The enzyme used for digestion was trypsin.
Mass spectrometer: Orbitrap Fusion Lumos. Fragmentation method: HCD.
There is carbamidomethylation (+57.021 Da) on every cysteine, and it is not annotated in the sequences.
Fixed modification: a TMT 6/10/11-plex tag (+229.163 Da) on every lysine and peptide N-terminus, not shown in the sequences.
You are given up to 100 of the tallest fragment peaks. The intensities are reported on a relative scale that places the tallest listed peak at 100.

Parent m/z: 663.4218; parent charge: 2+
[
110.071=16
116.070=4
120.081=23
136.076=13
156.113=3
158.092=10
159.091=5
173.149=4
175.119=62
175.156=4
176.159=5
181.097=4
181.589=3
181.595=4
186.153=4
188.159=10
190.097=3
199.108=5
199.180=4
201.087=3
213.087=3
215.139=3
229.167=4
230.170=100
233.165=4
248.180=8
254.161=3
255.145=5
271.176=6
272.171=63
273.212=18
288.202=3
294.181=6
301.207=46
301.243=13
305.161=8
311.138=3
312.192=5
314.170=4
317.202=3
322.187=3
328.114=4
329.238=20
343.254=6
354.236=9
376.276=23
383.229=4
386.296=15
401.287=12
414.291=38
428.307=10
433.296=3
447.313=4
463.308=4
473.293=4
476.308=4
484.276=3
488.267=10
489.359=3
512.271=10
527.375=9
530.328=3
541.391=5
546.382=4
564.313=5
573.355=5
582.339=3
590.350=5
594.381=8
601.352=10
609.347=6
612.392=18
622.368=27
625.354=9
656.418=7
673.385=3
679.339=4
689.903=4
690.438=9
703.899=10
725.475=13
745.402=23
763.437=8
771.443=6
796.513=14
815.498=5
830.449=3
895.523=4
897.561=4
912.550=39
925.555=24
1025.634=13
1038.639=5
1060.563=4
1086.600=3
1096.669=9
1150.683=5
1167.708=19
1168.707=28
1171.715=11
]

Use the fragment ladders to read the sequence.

The precursor ion at m/z 663.4218 carries charge 2+, so its neutral mass is 1324.829 Da.

y ions in order from the C-terminus, measured from water plus a proton (19.018):
y1 175.119: +156.101 = R
y2 288.202: +113.083 = L/I
y3 401.287: +113.085 = L/I
y4 530.328: +129.041 = E
y ion 815.498: +285.170 = an open gap
y ion 912.550: +97.052 = P
y ion 1025.634: +113.084 = L/I
From the last y ion up to MH+: 300.20 = A with the terminal +229.16

b series read N-terminus first; origin at a proton (1.007):
b1 301.207: +300.200 = A with the terminal +229.16
b2 414.291: +113.084 = L/I
b4 612.392: +198.101 = tentatively P + T, order unknown
b5 725.475: +113.083 = L/I
b6 796.513: +71.038 = A
b7 925.555: +129.042 = E
b8 1038.639: +113.084 = L/I
Gap between the last b ion and the whole peptide (MH+, less water): 269.19 = tentatively L/I + R, order unknown

Joining the ladders at b 612.392 and y 815.498: 101.05 = T

Peptide match ALPTLAEIIR; calc. mass 1324.828 Da. The mass differences alone cannot distinguish L from I.

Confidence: almost certain
Labelled peaks: y1 (175.12); y2 (288.20); y3 (401.29); y4 (530.33); y7 (815.50); y8 (912.55); y9 (1025.63); b1 (301.21); b2 (414.29); b4 (612.39); b5 (725.48); b6 (796.51); b7 (925.56); b8 (1038.64); y1-17 (158.09); y2-17 (271.18); y8-17 (895.52); b4-18 (594.38); a1 (273.21); a2 (386.30); a7 (897.56); internal LPT-18 (294.18); internal LPT (312.19); internal LAE (314.17); internal PTLA (383.23); internal PTLAE (512.27); internal PTLAEI (625.35); intact tag (230.17)
Likely interfering peptide: VVLDDKDYFLFR (3+, m/z 663.38): y2 (322.19); b2 (428.31); b3 (541.39); y4 (582.34); b4 (656.42); y5 (745.40); b5 (771.44)